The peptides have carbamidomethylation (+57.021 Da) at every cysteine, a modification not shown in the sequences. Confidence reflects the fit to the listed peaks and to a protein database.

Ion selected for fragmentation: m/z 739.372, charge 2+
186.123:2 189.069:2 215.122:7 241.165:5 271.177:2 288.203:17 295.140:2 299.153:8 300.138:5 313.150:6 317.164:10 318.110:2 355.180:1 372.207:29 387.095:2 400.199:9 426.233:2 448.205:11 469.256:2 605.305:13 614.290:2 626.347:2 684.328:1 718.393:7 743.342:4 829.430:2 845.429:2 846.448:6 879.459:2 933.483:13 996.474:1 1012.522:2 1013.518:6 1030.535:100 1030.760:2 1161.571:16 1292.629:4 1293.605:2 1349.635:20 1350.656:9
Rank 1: KGMMPSQIGMELR
P(correct): 99%
Next best: nothing close
PTMs: none | Share of listed intensity explained: 73% | Backbone bonds with an ion: 9 of 12 | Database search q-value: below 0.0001 | Protein's organism: Leishmania mexicana | Observed mass: 1476.729 Da | Order taken from the database: G9-E11, L12-R13
Fragment annotation:
ion	m/z
b2	186.123
int GM	189.069
y2-NH3	271.177
y2	288.203
int PSQ-H2O	295.140
b3-H2O	299.153
b3-NH3	300.138
int PSQ	313.150
b3	317.164
int GME	318.110
int PSQI	426.233
b4	448.205
y5	605.305
y6	718.393
y7-NH3	829.430
y7	846.448
y8	933.483
y9-H2O	1012.522
y9	1030.535
y10	1161.571
y12	1349.635

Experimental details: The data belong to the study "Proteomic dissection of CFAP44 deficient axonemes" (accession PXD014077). The sample was prepared from Leishmania mexicana MHOM/GT/2001/U1103. Proteolysis: trypsin. Fragmentation by HCD; spectra measured on Q Exactive.